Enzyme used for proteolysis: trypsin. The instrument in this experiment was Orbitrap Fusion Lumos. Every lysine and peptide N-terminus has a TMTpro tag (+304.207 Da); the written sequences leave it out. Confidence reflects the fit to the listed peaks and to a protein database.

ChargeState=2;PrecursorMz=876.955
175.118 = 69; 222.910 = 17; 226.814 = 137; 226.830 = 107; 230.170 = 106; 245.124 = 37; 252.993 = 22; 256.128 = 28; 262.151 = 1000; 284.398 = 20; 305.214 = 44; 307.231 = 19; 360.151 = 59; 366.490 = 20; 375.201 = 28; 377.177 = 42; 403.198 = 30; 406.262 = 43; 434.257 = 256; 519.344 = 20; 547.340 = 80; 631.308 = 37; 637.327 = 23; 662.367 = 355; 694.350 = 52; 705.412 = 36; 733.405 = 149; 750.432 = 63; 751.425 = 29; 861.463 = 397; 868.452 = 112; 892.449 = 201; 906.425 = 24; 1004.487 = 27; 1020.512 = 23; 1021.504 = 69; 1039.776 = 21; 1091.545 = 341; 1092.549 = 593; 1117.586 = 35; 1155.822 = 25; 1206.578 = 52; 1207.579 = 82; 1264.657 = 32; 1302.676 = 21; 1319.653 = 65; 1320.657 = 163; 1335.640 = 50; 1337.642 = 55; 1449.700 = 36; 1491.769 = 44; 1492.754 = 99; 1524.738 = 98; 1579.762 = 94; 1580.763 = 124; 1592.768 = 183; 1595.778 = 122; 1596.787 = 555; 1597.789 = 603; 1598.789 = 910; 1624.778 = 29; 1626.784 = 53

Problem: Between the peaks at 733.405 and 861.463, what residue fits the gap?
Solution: The gap comes to 128.058. The residue that fits is glutamine (Q), residue mass 128.059.

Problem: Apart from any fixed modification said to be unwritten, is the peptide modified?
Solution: No modification to report.

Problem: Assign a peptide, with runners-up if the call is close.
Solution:
- ELDAQPTGFLDSR	99%

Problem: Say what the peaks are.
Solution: y1 (175.118) | y2 (262.151) | y3 (377.177) | y5 (637.327) | y6 (694.350) | y8 (892.449) | y9 (1020.512) | y10 (1091.545) | y11 (1206.578) | y12 (1319.653) | b1 (434.257) | b2 (547.340) | b3 (662.367) | b4 (733.405) | b5 (861.463) | b11 (1491.769) | y2-NH3 (245.124) | y3-NH3 (360.151) | a1 (406.262) | a2 (519.344) | a4 (705.412) | p-NH3(2+) (868.452) | int(PTG) (256.128) | int(PTGF) (403.198) | int(PTGFLD) (631.308) | tag ion (305.214)